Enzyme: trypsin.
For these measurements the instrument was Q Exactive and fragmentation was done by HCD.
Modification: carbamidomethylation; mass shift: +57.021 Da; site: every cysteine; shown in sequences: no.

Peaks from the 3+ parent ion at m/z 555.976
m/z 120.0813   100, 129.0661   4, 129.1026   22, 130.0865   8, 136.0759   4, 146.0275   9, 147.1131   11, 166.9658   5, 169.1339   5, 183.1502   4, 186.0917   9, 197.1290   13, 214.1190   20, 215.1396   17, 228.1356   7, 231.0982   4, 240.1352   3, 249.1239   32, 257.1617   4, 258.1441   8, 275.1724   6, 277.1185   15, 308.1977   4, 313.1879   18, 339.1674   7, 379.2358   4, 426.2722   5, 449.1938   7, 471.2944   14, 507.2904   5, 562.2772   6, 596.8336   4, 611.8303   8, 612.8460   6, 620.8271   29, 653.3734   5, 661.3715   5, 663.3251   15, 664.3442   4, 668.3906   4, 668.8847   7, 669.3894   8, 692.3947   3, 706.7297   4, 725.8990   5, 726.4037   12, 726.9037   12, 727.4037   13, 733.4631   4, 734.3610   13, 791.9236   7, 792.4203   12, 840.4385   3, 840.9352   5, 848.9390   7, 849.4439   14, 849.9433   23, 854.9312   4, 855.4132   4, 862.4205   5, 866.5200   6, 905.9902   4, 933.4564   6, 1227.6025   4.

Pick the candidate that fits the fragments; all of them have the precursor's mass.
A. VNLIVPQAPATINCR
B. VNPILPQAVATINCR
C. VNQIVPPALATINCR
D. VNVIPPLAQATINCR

Choice D, VNVIPPLAQATINCR.

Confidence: confident, 99%
Fragment annotation: b2 (214.1190), internal IPP (308.1977), b3 (313.1879), internal PPLA (379.2358), b4 (426.2722), y3 (449.1938), internal PPLAQ (507.2904), y4 (562.2772), y11^2+ (620.8271), y5 (663.3251), y13^2+ (726.9037), y13^2+ iso1 (727.4037), b7 (733.4631), y6 (734.3610), y7 (862.4205), y8 (933.4564)